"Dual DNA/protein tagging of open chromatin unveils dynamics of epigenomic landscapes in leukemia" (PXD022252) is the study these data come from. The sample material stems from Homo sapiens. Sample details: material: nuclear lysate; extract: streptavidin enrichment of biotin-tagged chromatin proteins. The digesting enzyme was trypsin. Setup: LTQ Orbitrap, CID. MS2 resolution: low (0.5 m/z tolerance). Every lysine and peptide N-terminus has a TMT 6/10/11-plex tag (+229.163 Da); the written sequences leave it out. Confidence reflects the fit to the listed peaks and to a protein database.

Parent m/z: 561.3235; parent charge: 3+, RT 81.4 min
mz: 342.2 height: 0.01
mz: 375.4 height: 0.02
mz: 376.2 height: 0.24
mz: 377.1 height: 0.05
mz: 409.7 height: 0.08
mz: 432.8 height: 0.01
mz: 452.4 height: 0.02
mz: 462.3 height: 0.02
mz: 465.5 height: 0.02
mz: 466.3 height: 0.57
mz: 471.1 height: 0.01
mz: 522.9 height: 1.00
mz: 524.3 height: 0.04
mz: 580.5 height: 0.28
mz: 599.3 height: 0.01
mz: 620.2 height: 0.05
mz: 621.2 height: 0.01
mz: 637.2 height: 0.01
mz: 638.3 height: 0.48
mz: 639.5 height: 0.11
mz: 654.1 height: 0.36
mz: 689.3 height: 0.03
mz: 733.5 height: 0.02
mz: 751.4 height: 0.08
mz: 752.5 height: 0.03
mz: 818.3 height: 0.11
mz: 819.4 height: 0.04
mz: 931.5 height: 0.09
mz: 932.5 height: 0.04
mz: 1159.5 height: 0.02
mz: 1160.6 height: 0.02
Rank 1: TMVQELLDFK 0.99
Matched intensity: 96%; Cleavages seen: 6 of 9; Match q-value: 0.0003; Taxon: Homo sapiens; Observed mass: 1680.949 Da; Order taken from the database: T1-Q4
Peak annotations: 522.9: b7++, 466.3: b6++, 638.3: y3, 654.1: b9++, 580.5: b8++, 376.2: y1, 818.3: b5, 639.5: y3 isotope, 931.5: b6, 751.4: y4, 409.7: b5++, 620.2: y3-H2O, 377.1: y1 isotope, 819.4: b5 isotope, 932.5: b6 isotope, 689.3: b4, 752.5: y4 isotope, 1159.5: b8, 733.5: y4-H2O, 1160.6: b8 isotope, 621.2: y3-H2O isotope